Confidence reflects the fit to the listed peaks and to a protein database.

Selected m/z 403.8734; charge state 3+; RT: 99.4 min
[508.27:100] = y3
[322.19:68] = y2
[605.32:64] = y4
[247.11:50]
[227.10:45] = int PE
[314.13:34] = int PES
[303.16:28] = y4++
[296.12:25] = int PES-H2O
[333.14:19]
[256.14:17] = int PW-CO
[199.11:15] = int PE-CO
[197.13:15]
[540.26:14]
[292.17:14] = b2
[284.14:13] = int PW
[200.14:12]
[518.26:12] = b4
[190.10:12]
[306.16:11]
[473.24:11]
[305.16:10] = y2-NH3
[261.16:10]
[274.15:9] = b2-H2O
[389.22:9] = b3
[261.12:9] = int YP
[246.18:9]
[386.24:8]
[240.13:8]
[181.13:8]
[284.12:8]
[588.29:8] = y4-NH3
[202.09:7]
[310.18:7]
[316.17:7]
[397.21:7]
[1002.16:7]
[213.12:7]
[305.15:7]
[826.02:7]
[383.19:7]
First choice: KYPESPWFR
Confidence: confident, 99%
Modifications: none | Chemical formula: C59H80N14O14 | Calculated monoisotopic mass: 1208.5978 Da | Precursor error: +0.4 ppm | Intensity explained: 65% | Bonds covered: 6 of 8 | Residues whose order the peaks leave open: K1-Y2, F8-R9

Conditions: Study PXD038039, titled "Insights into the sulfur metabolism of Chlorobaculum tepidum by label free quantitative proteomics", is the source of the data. Sample organism: Chlorobaculum tepidum TLS. Conditions of this sample: material: whole cell lysate; time: 40 hours post incubation. Digestion of the proteins employed trypsin. Spectra were acquired by HCD fragmentation.